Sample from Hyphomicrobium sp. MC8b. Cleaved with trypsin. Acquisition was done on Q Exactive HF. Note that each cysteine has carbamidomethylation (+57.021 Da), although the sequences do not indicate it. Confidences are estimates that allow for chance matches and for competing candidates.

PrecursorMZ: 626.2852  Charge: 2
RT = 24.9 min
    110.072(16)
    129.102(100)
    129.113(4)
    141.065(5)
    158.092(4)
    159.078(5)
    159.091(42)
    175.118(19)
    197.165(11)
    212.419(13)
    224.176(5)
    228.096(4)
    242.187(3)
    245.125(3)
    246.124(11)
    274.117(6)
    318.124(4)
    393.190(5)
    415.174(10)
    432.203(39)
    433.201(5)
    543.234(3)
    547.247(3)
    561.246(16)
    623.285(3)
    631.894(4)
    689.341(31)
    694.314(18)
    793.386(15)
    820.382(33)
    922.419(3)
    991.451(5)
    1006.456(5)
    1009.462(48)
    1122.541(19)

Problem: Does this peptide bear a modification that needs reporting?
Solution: No, nothing to report.

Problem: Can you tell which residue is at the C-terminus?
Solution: R, arginine.

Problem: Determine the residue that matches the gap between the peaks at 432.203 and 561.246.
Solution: The spacing comes out at 129.043. That corresponds to glutamate (E), residue mass 129.043.

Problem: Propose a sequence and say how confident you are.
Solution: GTSWMKEPCR
P(correct): 0.99

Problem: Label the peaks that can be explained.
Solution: 129.113 is imm. R, 141.065 is b2-H2O, 158.092 is y1-NH3, 159.078 is b2, 159.091 is imm. W, 175.118 is y1, 228.096 is b3-H2O, 246.124 is internal SW-CO, 274.117 is internal SW, 318.124 is y2-NH3, 415.174 is y3-NH3, 432.203 is y3, 543.234 is y4-H2O, 547.247 is y8^2+, 561.246 is y4, 689.341 is y5, 820.382 is b7, 1006.456 is y7

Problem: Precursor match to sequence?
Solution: The theoretical m/z is 626.2841, which gives an error of +1.8 ppm.

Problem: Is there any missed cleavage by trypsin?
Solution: Yes; the enzyme missed 1, after K6.